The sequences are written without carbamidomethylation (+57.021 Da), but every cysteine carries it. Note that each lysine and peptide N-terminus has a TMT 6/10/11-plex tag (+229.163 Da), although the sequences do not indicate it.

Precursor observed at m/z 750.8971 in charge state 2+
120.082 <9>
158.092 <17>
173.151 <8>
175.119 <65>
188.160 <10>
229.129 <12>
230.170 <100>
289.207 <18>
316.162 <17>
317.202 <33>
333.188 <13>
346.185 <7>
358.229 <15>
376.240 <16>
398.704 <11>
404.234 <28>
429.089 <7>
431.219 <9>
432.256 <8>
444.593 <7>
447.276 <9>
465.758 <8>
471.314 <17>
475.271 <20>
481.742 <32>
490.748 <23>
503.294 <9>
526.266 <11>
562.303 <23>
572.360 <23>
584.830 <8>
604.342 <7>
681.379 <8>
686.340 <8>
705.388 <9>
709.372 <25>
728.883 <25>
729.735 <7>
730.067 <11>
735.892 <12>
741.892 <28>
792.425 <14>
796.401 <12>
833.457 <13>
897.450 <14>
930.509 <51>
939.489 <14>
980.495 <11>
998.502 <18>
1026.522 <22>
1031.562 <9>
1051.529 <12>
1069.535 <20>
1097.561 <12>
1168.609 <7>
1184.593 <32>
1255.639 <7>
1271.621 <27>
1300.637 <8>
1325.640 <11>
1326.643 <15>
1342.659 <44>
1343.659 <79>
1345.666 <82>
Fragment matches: 175.119 y1, 333.188 y3, 432.256 y4, 503.294 y5, 604.342 y6, 705.388 y7, 792.425 y8, 939.489 y9, 1026.522 y10, 1097.561 y11, 1184.593 y12, 317.202 b1, 404.234 b2, 475.271 b3, 562.303 b4, 709.372 b5, 796.401 b6, 897.450 b7, 998.502 b8, 1069.535 b9, 1168.609 b10, 1255.639 b11, 158.092 y1-NH3, 229.129 y2-NH3, 316.162 y3-NH3, 980.495 b8-H2O, 1051.529 b9-H2O, 289.207 a1, 376.240 a2, 447.276 a3, 681.379 a5, 741.892 p-H2O^2+, 120.082 Imm-F, 230.170 intact tag
Best hit: SSASFSTTAVSAR (confident, 99%)
Modified residues: only the fixed ones; Molecular formula: C60[13C]4H106N17[15N]O23; Precursor mass error: +0.9 ppm; Explained intensity: 53%; Backbone bonds with an ion: 12 of 12; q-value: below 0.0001

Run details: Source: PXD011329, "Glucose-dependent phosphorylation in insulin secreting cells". The biological source of the sample is Rattus norvegicus. Conditions of this sample: strain: INS-1E; material: cell lysate; medium: Krebs-Ringer bicarbonate HEPES buffer; multiplexed conditions: high glucose 16.7 mM and low glucose 2.5 mM at 5, 30 and 60 min. Enzyme: trypsin. Spectra were acquired on LTQ Orbitrap Elite.